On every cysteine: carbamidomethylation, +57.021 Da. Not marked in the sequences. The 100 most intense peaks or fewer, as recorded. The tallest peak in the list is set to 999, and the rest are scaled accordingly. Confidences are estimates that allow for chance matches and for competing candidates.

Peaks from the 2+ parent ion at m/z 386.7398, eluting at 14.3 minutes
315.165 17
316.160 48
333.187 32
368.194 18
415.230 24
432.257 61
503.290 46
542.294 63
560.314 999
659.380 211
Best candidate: LVGAVSAR
Assignment confidence: 99%
Formula: C33H61N11O10 | Calculated monoisotopic mass: 771.4603 Da | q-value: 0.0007 | Protein: Apple domain-containing protein (P43SY_011632, A0AAD5L558) | Protein positions: 264-271
Annotated peaks: 315.165 [GAVS internal], 316.160 [y3-NH3], 333.187 [y3], 415.230 [y4-NH3], 432.257 [y4], 503.290 [y5], 560.314 [y6], 659.380 [y7]

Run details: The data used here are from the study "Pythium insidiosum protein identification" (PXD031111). The sample under study is from Pythium sp. PV So7. Sample details: strain: Pi-S; material: cell-free culture filtrate; medium: Sabouraud dextrose broth; time: 7 days; treatment: 25 °C (ambient temperature). Digestion protease: trypsin. Spectra from Bruker Daltonics micrOTOF series.